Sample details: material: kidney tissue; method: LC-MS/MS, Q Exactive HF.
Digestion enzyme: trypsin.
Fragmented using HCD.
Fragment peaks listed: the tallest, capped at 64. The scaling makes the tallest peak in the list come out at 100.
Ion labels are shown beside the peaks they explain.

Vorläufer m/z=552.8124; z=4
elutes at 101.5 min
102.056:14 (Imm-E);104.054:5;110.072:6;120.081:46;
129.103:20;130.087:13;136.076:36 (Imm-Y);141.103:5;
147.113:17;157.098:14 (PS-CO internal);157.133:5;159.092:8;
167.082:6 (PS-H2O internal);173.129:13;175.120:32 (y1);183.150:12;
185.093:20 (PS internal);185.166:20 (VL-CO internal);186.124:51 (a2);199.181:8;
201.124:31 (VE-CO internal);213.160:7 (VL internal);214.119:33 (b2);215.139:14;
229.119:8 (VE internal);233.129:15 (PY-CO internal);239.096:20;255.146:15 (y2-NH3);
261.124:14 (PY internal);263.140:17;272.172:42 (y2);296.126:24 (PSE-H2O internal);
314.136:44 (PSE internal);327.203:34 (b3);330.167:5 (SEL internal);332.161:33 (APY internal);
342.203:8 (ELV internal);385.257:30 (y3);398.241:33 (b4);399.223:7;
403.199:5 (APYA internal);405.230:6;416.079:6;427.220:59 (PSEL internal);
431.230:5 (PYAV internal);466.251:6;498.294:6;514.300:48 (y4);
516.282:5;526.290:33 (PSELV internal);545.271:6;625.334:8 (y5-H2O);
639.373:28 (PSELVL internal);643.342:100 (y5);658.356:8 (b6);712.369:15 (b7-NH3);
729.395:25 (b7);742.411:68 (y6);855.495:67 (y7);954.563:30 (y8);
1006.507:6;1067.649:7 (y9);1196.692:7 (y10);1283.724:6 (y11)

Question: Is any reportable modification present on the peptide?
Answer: No, none to report.

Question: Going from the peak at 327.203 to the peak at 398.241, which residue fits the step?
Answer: The residue mass of alanine (A) is 71.037, which matches the gap of 71.038.

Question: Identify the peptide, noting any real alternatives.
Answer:
- NVLAPYAVPSELVLVEEIPR (0.99)

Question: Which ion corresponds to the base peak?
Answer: The m/z 643.342 peak is y5, meaning the last 5 residues (EEIPR), charge 1+.

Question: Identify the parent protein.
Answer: Malonate--CoA ligase ACSF3, mitochondrial (ACSF3, Q4G176), residues 539 to 558.

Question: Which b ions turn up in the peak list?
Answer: b2, b3, b4, b6 and b7.

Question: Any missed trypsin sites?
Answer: It has none.